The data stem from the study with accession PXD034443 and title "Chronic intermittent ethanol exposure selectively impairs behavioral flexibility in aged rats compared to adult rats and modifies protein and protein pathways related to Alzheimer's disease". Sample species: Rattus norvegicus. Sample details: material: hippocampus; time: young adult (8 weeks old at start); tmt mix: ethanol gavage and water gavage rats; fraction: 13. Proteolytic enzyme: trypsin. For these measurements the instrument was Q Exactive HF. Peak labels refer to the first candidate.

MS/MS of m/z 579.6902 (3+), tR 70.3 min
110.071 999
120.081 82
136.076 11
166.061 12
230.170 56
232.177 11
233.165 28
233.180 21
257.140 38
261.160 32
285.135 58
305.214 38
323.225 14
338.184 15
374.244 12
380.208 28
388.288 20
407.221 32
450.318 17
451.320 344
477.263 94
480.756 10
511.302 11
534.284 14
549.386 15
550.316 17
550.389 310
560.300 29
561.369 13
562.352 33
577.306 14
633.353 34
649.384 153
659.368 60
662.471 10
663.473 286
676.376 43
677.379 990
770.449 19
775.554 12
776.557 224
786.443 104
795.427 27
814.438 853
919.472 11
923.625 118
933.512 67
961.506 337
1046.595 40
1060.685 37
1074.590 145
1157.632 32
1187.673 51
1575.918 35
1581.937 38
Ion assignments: 451.320 [y1], 550.389 [y2], 663.473 [y3], 776.557 [y4], 923.625 [y5], 1060.685 [y6], 477.263 [b2], 677.379 [b4], 814.438 [b5], 961.506 [b6], 1074.590 [b7], 1187.673 [b8], 560.300 [b3-H2O], 659.368 [b4-H2O], 550.316 [a3], 649.384 [a4], 786.443 [a5], 933.512 [a6], 1046.595 [a7], 233.165 [internal FL-CO], 257.140 [internal HF-CO], 261.160 [internal FL], 285.135 [internal HF], 338.184 [internal TVH], 374.244 [internal FLL], 511.302 [internal HFLL], 110.071 [immonium H], 120.081 [immonium F], 305.214 [cleaved tag]
Top hit: (+304.21)-GDTVHFLLVK(+304.21)
Certainty: 99%
Runners-up: -
Mods: a TMTpro tag on the N-terminus and a TMTpro tag on K10; Chemical formula: C69[13C]14H135N15[15N]4O20; Theoretical neutral mass: 1736.0482 Da; Intensity explained: 91%; Observed mass: 1736.049 Da; Stretches of unproven order: G1-D2, T3-V4